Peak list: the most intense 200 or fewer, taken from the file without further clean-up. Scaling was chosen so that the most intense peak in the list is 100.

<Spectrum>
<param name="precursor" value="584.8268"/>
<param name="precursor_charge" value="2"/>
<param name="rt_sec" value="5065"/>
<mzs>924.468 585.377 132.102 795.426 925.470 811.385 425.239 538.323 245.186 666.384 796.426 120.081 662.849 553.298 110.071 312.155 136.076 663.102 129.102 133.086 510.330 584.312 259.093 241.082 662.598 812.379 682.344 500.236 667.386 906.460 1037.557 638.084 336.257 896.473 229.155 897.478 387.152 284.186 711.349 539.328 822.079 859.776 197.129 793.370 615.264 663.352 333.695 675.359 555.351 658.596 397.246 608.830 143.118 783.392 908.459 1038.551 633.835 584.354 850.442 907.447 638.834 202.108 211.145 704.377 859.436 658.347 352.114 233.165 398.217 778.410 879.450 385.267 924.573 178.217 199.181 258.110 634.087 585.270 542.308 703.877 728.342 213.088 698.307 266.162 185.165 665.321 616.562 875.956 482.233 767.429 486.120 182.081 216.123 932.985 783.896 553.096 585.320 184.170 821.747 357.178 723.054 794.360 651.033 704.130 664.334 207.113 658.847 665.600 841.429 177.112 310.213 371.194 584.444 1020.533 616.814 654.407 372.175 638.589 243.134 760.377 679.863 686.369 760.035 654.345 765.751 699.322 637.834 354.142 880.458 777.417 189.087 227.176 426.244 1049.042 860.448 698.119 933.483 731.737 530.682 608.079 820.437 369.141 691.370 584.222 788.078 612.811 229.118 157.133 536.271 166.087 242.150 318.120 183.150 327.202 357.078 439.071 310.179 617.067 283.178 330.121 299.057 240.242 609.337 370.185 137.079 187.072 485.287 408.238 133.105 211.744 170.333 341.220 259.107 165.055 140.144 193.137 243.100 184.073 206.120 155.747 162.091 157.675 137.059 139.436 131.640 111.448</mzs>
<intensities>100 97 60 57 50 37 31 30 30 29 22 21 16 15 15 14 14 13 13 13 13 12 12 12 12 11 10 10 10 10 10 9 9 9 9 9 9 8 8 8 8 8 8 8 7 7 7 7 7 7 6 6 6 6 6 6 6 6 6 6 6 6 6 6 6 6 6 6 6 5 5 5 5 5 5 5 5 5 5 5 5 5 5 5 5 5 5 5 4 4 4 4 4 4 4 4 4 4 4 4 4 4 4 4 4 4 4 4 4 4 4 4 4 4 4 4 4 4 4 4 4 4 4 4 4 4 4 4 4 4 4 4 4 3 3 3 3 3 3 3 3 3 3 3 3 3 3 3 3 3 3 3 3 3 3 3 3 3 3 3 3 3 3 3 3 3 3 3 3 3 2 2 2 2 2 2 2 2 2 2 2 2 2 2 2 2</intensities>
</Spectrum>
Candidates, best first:
- LPVDIQEEIL (prob. 98%)
Mods: none; Share of listed intensity explained: 41%; Cleavages seen: 8 of 9; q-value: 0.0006; Protein match: DNA polymerase iota (POLI, Q9UNA4); Order not fixed by the main ion series: L1-P2
What each peak is: 132.102 (y1) | 133.105 (y1 isotope) | 183.150 (a2) | 211.145 (b2) | 227.176 (y2-18) | 245.186 (y2) | 310.213 (b3) | 312.155 (PVD internal) | 357.178 (DIQ internal) | 369.141 (QEE-18 internal) | 371.194 (IQE internal) | 372.175 (EEI internal) | 387.152 (QEE internal) | 397.246 (a4) | 425.239 (b4) | 426.244 (b4 isotope) | 500.236 (IQEE internal) | 510.330 (a5) | 538.323 (b5) | 539.328 (b5 isotope) | 553.298 (PVDIQ internal) | 666.384 (b6) | 667.386 (b6 isotope) | 682.344 (PVDIQE internal) | 767.429 (a7) | 777.417 (b7-18) | 795.426 (b7) | 796.426 (b7 isotope) | 841.429 (y7-18) | 859.436 (y7) | 896.473 (a8) | 897.478 (a8 isotope) | 906.460 (b8-18) | 907.447 (b8-17) | 924.468 (b8) | 925.470 (b8 isotope) | 1020.533 (b9-17) | 1037.557 (b9)

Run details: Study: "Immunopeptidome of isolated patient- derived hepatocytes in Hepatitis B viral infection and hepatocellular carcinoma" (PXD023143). The sample was taken from Homo sapiens. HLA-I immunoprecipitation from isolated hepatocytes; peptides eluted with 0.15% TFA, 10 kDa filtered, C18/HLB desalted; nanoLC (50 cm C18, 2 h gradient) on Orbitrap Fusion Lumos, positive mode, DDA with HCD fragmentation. Recorded for this sample: extract: HLA-I bound peptides (immunoprecipitation). Sample preparation did not include digestion with a protease. Peptides were fragmented with HCD and the spectra were recorded on Orbitrap Fusion Lumos.